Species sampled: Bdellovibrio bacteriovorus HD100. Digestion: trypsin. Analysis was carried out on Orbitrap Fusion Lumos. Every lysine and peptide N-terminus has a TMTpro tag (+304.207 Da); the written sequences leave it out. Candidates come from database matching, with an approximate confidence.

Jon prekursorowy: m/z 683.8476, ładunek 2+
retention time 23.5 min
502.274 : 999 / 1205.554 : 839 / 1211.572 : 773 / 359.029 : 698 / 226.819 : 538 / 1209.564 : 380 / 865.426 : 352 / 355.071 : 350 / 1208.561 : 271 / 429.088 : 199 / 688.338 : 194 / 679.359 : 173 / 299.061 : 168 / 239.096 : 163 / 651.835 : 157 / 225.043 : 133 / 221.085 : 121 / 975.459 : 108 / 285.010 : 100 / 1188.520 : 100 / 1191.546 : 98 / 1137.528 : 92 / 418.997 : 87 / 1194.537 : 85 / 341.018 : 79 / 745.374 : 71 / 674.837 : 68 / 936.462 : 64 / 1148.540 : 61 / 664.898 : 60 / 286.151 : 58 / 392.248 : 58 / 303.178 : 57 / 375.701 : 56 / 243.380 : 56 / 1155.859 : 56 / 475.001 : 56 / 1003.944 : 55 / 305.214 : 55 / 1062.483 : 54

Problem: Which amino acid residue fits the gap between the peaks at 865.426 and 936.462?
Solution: The observed gap, 71.036, agrees with the residue mass of alanine (A), 71.037.

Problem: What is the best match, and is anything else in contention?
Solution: SGTEADAQAGR
Confidence in the match: 99%

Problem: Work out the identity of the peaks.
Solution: y3-NH3 at 286.151; y3 at 303.178; cleaved tag at 305.214; b1 at 392.248; y5 at 502.274; parent-H2O++ at 674.837; b4 at 679.359; y7 at 688.338; b6 at 865.426; b7 at 936.462; y10 at 975.459

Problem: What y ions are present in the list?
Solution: y3, y5, y7 and y10.

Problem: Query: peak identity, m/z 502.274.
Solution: The m/z 502.274 peak is y5, meaning the last 5 residues (AQAGR), charge 1+.

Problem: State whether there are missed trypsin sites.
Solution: Zero missed sites.